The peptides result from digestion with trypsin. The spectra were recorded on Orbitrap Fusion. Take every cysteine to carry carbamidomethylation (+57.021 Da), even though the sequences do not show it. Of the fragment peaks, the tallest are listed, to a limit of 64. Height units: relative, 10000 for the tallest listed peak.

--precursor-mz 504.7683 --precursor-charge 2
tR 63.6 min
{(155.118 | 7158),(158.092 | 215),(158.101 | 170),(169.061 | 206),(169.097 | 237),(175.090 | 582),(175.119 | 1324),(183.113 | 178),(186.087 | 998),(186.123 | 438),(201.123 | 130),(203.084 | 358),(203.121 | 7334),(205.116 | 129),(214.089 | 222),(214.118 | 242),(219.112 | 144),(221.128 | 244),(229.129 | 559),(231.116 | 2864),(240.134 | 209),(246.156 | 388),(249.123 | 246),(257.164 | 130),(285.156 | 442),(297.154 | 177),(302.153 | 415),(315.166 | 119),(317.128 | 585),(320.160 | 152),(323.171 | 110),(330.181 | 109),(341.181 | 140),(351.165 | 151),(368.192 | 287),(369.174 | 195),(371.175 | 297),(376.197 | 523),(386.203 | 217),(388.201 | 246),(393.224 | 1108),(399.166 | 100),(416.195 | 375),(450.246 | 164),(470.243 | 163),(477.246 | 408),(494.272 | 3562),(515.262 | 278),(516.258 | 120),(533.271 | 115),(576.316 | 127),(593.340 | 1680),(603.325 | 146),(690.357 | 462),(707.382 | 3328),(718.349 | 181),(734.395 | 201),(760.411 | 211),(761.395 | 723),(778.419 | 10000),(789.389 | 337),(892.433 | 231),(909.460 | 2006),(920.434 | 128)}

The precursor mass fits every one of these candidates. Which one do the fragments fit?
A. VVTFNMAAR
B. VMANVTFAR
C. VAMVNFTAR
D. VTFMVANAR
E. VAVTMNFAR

B; VMANVTFAR. Ion types: b and y; matched: 3 for A, 12 for B, 7 for C, 4 for D and 4 for E.

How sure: near certain
Fragment annotation:
y(7) 778.419
a(2) 203.121
y(4) 494.272
y(6) 707.382
b(2) 231.116
y(8) 909.460
y(5) 593.340
y(1) 175.119
y(3) 393.224
AN internal 186.087
y(7)-NH3 761.395
MAN internal 317.128
MA-CO internal 175.090
y(2)-NH3 229.129
y(3)-NH3 376.197
y(6)-NH3 690.357
ANV internal 285.156
NV-CO internal 186.123
b(3) 302.153
y(4)-NH3 477.246
y(2) 246.156
b(4) 416.195
MA internal 203.084
b(5) 515.262
TF internal 249.123
a(4) 388.201
TF-CO internal 221.128
NV internal 214.118
y(8)-NH3 892.433
ANVT internal 386.203
y(1)-NH3 158.092
y(7)-H2O 760.411
VT-H2O internal 183.113
NVT-H2O internal 297.154
TFA internal 320.160
FA internal 219.112
VT internal 201.123
y(5)-NH3 576.316
NVT internal 315.166
b(4)-NH3 399.166